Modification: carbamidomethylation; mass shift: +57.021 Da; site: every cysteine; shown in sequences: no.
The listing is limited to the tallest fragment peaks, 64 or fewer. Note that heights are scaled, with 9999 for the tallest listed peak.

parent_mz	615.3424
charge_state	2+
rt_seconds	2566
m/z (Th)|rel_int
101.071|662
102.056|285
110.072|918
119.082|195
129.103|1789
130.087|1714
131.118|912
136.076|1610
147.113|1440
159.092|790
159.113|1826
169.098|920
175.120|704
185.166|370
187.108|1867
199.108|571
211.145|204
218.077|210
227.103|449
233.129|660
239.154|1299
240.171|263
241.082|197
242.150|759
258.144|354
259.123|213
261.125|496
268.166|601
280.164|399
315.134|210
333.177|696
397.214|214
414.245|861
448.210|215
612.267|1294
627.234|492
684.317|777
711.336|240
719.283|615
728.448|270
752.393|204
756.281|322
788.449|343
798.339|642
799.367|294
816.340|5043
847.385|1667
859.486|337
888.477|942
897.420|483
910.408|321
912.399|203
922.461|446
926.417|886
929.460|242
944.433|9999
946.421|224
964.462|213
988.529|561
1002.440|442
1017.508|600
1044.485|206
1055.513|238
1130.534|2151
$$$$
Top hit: IQEATLQDALK - probable
Mods: none; Chemical formula: C53H92N14O19; Precursor error: +3.2 ppm; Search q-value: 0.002; Observed mass: 1228.670 Da
Fragment matches: y1 147.113, y7 788.449, y8 859.486, y9 988.529, b2 242.150, y1-H2O 129.103, y1-NH3 130.087, Imm-Q 101.071, Imm-E 102.056

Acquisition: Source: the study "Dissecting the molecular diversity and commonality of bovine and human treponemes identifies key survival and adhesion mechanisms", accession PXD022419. Conditions of this sample: material: cell pellet. Proteins were digested with trypsin. The instrument was Q Exactive.